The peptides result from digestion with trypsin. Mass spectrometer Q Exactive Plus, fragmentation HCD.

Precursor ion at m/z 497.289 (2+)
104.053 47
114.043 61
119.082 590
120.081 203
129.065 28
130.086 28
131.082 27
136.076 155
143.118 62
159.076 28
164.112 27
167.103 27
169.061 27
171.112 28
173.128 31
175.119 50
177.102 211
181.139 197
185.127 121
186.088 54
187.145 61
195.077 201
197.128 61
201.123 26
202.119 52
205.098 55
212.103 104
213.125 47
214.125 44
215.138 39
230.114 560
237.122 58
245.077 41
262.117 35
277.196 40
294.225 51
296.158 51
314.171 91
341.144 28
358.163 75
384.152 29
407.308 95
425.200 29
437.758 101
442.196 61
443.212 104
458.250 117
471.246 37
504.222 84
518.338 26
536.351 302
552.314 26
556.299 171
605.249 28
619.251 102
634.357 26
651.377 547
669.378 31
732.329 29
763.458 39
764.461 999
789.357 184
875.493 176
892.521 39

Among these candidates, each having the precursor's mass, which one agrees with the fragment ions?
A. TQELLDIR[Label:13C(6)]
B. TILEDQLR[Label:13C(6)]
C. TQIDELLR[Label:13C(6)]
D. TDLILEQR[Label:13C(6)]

C
Matched b and y fragment ions: 5 for A, 4 for B, 8 for C and 2 for D.

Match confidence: 99%
Peak annotations: 181.14 [y1 +R[Label:13C(6)]], 294.23 [y2 +L], 407.31 [y3 +L], 536.35 [y4 +E], 651.38 [y5 +D], 764.46 [y6 +I], 892.52 [y7 +Q], 230.11 [b2 +TQ], 164.11 [y1-NH3], 277.20 [y2-NH3], 518.34 [y4-H2O], 634.36 [y5-NH3], 875.49 [y7-NH3], 437.76 [y7-H2O++], 212.10 [b2-H2O], 202.12 [a2], 245.08 [int(DE)], 358.16 [int(IDE)], 471.25 [int(IDEL)]